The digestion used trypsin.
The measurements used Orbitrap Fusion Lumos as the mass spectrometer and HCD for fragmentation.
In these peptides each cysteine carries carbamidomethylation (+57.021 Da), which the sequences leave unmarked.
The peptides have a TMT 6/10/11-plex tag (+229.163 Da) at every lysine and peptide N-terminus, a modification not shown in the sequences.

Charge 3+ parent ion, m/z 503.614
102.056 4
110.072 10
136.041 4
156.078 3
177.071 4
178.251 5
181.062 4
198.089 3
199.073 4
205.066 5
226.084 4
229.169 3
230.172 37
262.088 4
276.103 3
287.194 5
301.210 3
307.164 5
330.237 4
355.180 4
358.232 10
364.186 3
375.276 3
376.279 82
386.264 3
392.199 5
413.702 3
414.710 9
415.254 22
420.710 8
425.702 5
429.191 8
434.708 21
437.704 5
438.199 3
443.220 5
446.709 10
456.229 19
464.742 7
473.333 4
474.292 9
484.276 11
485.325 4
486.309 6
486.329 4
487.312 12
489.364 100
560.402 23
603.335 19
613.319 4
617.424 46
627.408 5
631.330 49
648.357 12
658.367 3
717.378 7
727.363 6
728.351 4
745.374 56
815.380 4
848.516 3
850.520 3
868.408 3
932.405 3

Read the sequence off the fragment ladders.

Since the precursor at m/z 503.614 has charge 3+, its neutral mass is 1507.820 Da.

y series | from C-terminus | start H2O + H+ (19.018):
y1 376.279: +357.261 = K(+229.16)
y2 489.364: +113.085 = L/I
y3 560.402: +71.038 = A
y4 617.424: +57.022 = G
From the final y ion to the whole peptide (MH+): 891.40 = an open gap

b series from the N-terminal end, starting value H+ (1.007):
b1 287.194: +286.187 = G with the terminal +229.16
b2 358.232: +71.038 = A
b3 415.254: +57.022 = G
b5 631.330: +216.076 = a gap (could be D + T, or E + S, in either order)
b6 745.374: +114.044 = N

Joining the ladders at b 745.374 and y 617.424: 147.04 = M(+15.99)

Combined: GAG<gap 216.076>NM[+15.9949]GALK. These steps give only the mass of each gap. L = Leu or Ile.

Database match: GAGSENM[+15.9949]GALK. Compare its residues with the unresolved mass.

SE accounts for the 216.076 gap (calc. 216.075).
Its calculated mass is 1507.807 Da, and the precursor gives 1507.820.

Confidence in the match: secure
Matched peaks: 376.279: y1, 489.364: y2, 560.402: y3, 617.424: y4, 287.194: b1, 358.232: b2, 415.254: b3, 631.330: b5, 745.374: b6, 484.276: b4-H2O, 613.319: b5-H2O, 727.363: b6-H2O, 728.351: b6-NH3, 932.405: b8-NH3, 330.237: a2, 603.335: a5, 717.378: a6, 177.071: internal-M[+15.9949]G-CO, 205.066: internal-M[+15.9949]G, 262.088: internal-NM[+15.9949], 276.103: internal-M[+15.9949]GA, 102.056: E immonium, 230.172: cleaved tag